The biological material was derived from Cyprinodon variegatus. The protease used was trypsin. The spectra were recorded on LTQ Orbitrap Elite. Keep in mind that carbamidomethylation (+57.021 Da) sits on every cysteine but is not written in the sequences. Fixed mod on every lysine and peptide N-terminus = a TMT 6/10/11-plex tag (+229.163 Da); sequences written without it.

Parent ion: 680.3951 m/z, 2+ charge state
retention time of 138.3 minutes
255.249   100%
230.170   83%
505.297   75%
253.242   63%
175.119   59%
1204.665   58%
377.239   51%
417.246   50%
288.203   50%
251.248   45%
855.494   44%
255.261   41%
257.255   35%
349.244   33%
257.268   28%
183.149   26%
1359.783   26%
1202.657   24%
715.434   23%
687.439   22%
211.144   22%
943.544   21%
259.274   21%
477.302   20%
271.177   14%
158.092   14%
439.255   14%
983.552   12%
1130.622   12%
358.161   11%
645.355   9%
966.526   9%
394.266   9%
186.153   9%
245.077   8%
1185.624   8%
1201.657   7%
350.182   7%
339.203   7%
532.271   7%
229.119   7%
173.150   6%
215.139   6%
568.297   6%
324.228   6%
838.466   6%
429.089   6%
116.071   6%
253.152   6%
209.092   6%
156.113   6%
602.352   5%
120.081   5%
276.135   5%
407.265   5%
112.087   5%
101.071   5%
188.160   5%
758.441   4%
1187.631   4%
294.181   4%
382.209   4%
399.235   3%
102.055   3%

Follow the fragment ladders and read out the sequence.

The precursor at m/z 680.3951 with charge 2+ has a neutral mass of 1358.776 Da.

The y series is read from the C-terminus and starts from water plus a proton (19.018):
y1 175.119: +156.101 = R
y2 288.203: +113.084 = L/I
y3 417.246: +129.043 = E
y4 532.271: +115.025 = D
y5 645.355: +113.084 = L/I
y6 758.441: +113.086 = L/I
y7 855.494: +97.053 = P
y8 983.552: +128.058 = Q
From the last y ion up to MH+: 376.23 = F with the terminal +229.16

b ladder (N-terminus first), start = proton (1.007):
b1 377.239: +376.232 = F with the terminal +229.16
b2 505.297: +128.058 = Q
b3 602.352: +97.055 = P
b4 715.434: +113.082 = L/I
b6 943.544: +228.110 = a gap (could be D + L/I, or E + V, or M + P, in either order)
Remainder from the last b ion to MH+ minus water: 398.23 = an unresolved gap

The matched sequence, FQPIIDELR, has a theoretical mass of 1358.776 Da. The steps do not tell L from I, so the letters chosen there are not shown by the ladders.

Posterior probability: 0.99
Fragment ions: 101.071 immonium Q, 102.055 immonium E, 112.087 immonium R-NH3, 120.081 immonium F, 158.092 y(1)-NH3, 175.119 y(1), 230.170 tag ion, 271.177 y(2)-NH3, 288.203 y(2), 324.228 internal PII, 339.203 internal QPI, 349.244 a(1), 358.161 internal IDE, 377.239 b(1), 399.235 y(3)-H2O, 417.246 y(3), 439.255 internal PIID, 477.302 a(2), 505.297 b(2), 532.271 y(4), 568.297 internal PIIDE, 602.352 b(3), 645.355 y(5), 687.439 a(4), 715.434 b(4), 758.441 y(6), 838.466 y(7)-NH3, 855.494 y(7), 943.544 b(6), 966.526 y(8)-NH3, 983.552 y(8), 1359.783 p